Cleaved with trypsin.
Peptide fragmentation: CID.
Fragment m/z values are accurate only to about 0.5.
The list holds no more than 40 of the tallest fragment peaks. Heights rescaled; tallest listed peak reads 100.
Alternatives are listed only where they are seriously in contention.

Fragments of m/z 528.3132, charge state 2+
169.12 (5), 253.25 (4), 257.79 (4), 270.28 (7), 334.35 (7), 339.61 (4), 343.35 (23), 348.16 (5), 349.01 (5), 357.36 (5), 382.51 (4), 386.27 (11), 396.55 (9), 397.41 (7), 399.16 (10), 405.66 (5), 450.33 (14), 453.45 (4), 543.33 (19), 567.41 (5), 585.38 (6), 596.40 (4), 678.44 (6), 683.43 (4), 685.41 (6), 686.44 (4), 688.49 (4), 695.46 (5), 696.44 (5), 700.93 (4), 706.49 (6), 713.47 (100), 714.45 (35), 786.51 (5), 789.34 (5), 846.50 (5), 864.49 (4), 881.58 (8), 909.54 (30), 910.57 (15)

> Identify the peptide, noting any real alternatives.
1. LREVSQPVK (secure, 99%)

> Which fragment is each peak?
253.25,b2-NH3
270.28,b2
343.35,y3
399.16,b3
567.41,b5-H2O
585.38,b5
695.46,b6-H2O
696.44,b6-NH3
713.47,b6
714.45,b6 iso1
786.51,y7
881.58,a8
909.54,b8
910.57,b8 iso1

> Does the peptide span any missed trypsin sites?
The number of missed sites is 1: after R2.

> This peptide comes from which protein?
Peptide deformylase (def, Q6MJL6, Bdellovibrio bacteriovorus), residues 13 to 21.

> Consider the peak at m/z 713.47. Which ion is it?
The ion at m/z 713.47 is b6, corresponding to the first 6 residues (LREVSQ), charge 1+.

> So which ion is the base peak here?
Assignment for m/z 713.47: b6, i.e. the first 6 residues (LREVSQ), charge 1+.